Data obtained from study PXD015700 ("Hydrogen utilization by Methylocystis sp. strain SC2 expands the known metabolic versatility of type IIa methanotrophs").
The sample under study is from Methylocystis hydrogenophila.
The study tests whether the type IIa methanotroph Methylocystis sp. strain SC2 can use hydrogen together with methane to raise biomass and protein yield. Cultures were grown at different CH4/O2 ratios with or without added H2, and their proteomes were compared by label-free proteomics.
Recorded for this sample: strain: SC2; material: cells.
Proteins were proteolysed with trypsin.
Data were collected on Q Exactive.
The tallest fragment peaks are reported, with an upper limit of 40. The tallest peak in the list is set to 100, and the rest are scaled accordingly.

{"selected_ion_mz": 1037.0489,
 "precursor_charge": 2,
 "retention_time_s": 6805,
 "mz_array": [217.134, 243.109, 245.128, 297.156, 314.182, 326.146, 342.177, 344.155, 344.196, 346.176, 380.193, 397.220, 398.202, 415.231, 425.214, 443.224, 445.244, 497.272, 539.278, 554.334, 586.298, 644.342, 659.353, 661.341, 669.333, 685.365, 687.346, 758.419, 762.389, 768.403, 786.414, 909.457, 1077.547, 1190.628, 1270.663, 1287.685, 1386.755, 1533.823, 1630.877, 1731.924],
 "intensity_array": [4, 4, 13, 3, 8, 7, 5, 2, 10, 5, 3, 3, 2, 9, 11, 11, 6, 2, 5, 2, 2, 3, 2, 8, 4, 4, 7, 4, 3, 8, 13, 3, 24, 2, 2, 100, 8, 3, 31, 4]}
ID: AGGGVTPFVPLPAFTPFQGGR
Match probability: 0.99
Calculated mass: 2072.0843 Da
Mass error: -0.5 ppm
Intensity explained: 93%
Backbone bonds with an ion: 11 of 20
Source protein: Protein HflK (hflK, A0ABX6EL33)
Protein positions: 362-382
Ion assignments:
| m/z | ion |
|---|---|
| 1287.69 | y12 |
| 1630.88 | y15 |
| 1077.55 | y10 |
| 245.13 | internal PF |
| 786.41 | b9 |
| 443.22 | b6 |
| 425.21 | b6-18 |
| 344.20 | internal PFV |
| 415.23 | a6 |
| 661.34 | y6 |
| 768.40 | b9-18 |
| 1386.76 | y13 |
| 314.18 | a5 |
| 687.35 | b8 |
| 445.24 | internal VTPF |
| 539.28 | y10^2 |
| 346.18 | internal TPF |
| 342.18 | b5 |
| 1731.92 | y16 |
| 217.13 | internal PF-28 |
| 758.42 | a9 |
| 685.37 | y13-17^2 |
| 669.33 | b8-18 |
| 243.11 | b4 |
| 762.39 | y7 |
| 909.46 | y8 |
| 1533.82 | y14 |
| 644.34 | y12^2 |
| 1190.63 | y11 |
| 554.33 | internal PFVPL |
| 659.35 | a8 |
| 1270.66 | y12-17 |